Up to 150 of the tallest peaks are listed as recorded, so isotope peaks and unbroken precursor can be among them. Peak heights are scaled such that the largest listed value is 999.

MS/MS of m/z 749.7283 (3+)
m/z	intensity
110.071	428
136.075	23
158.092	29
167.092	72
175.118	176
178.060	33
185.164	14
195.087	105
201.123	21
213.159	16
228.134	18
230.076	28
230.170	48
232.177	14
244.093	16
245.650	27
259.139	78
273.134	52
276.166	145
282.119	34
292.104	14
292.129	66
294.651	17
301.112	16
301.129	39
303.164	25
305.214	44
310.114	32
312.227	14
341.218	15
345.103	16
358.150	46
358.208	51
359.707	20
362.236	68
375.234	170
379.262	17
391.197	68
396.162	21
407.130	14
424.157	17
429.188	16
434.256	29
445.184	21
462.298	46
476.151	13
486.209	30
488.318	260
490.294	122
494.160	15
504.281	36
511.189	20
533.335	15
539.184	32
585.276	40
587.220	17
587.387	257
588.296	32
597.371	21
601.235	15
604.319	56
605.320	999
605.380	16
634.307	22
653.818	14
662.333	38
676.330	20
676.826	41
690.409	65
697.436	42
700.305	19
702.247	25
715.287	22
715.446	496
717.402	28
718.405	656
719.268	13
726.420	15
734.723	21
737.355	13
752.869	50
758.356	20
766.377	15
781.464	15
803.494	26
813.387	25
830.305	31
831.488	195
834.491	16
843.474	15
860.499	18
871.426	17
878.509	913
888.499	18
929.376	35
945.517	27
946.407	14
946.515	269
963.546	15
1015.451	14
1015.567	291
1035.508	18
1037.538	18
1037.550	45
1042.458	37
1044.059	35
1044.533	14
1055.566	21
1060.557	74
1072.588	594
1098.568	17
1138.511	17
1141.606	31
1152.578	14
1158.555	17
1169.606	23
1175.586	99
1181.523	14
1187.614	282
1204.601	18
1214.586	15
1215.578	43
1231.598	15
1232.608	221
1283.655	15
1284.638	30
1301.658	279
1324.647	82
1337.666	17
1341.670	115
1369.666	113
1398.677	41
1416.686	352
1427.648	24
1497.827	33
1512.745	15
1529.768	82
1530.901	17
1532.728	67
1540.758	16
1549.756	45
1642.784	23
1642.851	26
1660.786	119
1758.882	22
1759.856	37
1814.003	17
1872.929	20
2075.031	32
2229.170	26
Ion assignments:
y1 +R	175.118
y2 +T	276.166
y3 +V	375.234
y4 +I	488.318
y5 +V	587.387
y6 +Q	715.446
y7 +Y	878.509
y8 +H	1015.567
y9 +G	1072.588
y10 +N(deam)	1187.614
y11 +N	1301.658
y12 +D	1416.686
y13 +I	1529.768
y14 +L	1642.851
b1 +(tmtpro)-G	362.236
b2 +Q	490.294
b3 +D	605.320
b4 +L	718.405
b5 +I	831.488
b6 +D	946.515
b7 +N	1060.557
b8 +N(deam)	1175.586
b9 +G	1232.608
b10 +H	1369.666
b11 +Y	1532.728
b12 +Q	1660.786
b13 +V	1759.856
b14 +I	1872.929
y1-NH3	158.092
y2-NH3	259.139
y3-NH3	358.208
y6-H2O	697.436
y7-H2O	860.499
y9-NH3	1055.566
y10-H2O	1169.606
y11-H2O	1283.655
y11-NH3	1284.638
y12-H2O	1398.677
y13-NH3	1512.745
b3-NH3	588.296
b8-NH3	1158.555
b9-H2O	1214.586
b9-NH3	1215.578
b10-H2O++	676.330
b10-NH3++	676.826
b11-NH3++	758.356
b12-H2O	1642.784
b13-H2O++	871.426
a2	462.298
a4	690.409
a5	803.494
a10	1341.670
internal GH-CO	167.092
internal VI-CO	185.164
internal GH	195.087
internal VT	201.123
internal VI	213.159
internal QV	228.134
internal DN	230.076
internal QD	244.093
internal HY-CO	273.134
internal YQ	292.129
internal HY	301.129
internal N(deam)GH	310.114
internal VIV	312.227
internal QVI	341.218
internal DNN(deam)	345.103
internal GHY	358.150
internal YQV	391.197
internal NN(deam)GH	424.157
internal HYQ	429.188
internal GHYQ	486.209
internal YQVI	504.281
immonium H	110.071
immonium Y	136.075
whole tag	305.214
Suggested sequence: (tmtpro)-GQDLIDNN(deam)GHYQVIVTR (prob. 99%)
Modifications: a TMTpro tag on the N-terminus and deamidation on N8
Theoretical neutral mass: 2246.1616 Da
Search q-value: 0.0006
Protein match: Titin (Ttn, A2ASS6)
Measured neutral mass: 2246.163 Da

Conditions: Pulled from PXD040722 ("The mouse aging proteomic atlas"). Source species: Mus musculus. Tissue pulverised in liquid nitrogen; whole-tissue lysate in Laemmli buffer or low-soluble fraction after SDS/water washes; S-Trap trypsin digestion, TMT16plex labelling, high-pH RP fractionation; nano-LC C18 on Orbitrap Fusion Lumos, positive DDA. Conditions of this sample: strain: C57BL/6J; genotype: wild type; mixed in run: ages 6, 15, 24 and 30 months. Digestion protease: trypsin. The instrument was Orbitrap Fusion Lumos.